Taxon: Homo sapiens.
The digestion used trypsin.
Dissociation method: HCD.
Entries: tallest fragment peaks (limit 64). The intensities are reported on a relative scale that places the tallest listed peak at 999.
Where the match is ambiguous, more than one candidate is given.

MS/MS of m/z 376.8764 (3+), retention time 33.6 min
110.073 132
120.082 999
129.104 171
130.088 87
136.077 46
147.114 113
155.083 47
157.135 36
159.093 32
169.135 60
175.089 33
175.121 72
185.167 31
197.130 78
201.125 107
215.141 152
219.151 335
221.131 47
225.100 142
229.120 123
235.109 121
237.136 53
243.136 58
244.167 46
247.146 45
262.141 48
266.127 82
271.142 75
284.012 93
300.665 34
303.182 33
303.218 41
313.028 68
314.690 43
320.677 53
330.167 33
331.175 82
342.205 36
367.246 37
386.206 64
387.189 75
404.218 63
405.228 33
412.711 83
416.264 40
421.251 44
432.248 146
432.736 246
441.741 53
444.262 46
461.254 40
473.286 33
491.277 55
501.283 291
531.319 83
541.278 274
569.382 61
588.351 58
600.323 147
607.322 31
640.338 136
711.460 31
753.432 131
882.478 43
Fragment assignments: 147.114 -> y1, 404.218 -> y3, 541.278 -> y4, 271.142 -> y4++, 320.677 -> y5++, 753.432 -> y6, 882.478 -> y7, 441.741 -> y7++, 491.277 -> y8++, 247.146 -> b2, 588.351 -> b5, 129.104 -> y1-H2O, 130.088 -> y1-NH3, 386.206 -> y3-H2O, 387.189 -> y3-NH3, 432.736 -> y7-H2O++, 219.151 -> a2, 201.125 -> internal-VE-CO, 215.141 -> internal-EL-CO, 229.120 -> internal-VE, 237.136 -> internal-VH, 243.136 -> internal-EL, 266.127 -> internal-HQ, 342.205 -> internal-VEL, 110.073 -> immonium H, 120.082 -> immonium F
Call: FVELVHQQ(+0.98)K
Confidence: 0.80
Other possibilities: FVELVHQ(+0.98)QK (confidence 0.15)
The fragments leave the site open.
Precursor neutral mass: 1127.607 Da